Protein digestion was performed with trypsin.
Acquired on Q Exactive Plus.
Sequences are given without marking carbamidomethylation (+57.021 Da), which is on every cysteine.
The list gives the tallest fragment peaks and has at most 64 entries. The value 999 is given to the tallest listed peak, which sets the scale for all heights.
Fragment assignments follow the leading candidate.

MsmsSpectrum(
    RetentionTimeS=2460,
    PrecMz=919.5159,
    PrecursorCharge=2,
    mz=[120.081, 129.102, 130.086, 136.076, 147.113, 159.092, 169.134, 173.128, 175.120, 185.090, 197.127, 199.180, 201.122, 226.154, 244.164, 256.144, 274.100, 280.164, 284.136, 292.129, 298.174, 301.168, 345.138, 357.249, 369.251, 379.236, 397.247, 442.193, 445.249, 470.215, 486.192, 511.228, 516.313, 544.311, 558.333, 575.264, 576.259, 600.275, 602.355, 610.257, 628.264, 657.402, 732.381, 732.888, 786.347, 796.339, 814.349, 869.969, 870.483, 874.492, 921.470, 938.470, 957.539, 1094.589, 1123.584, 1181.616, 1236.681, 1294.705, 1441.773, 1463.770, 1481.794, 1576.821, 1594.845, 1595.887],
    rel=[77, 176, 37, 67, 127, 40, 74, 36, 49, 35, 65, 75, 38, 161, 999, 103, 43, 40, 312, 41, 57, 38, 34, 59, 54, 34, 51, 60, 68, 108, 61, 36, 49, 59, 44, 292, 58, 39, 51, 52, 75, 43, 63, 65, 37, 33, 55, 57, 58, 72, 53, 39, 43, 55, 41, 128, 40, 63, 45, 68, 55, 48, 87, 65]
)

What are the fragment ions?
120.081 (immonium F) | 129.102 (y1-H2O) | 130.086 (y1-NH3) | 147.113 (y1) | 169.134 (a2) | 173.128 (SL-CO internal) | 185.090 (PS internal) | 197.127 (b2) | 201.122 (SL internal) | 226.154 (y2-H2O) | 244.164 (y2) | 280.164 (PSL-H2O internal) | 298.174 (PSL internal) | 357.249 (y3) | 369.251 (a4) | 379.236 (b4-H2O) | 397.247 (b4) | 516.313 (a5) | 544.311 (b5) | 602.355 (y6) | 657.402 (b6) | 732.381 (b14-H2O++) | 732.888 (b14-NH3++) | 869.969 (y16++) | 957.539 (y9) | 1094.589 (y10) | 1123.584 (b10) | 1181.616 (y11) | 1236.681 (b11) | 1294.705 (y12) | 1441.773 (y13) | 1463.770 (b14-H2O) | 1481.794 (b14) | 1576.821 (b15-H2O) | 1594.845 (b15)

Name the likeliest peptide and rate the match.
VPSLFLSHNQLSGTIPK (confidence 99%)

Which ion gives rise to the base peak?
mz=244.164; ion=y2; description=the last 2 residues (PK), charge 1+

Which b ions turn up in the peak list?
b2, b4, b5, b6, b10, b11, b14 and b15.

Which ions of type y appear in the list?
y1, y2, y3, y6, y9, y10, y11, y12, y13 and y16.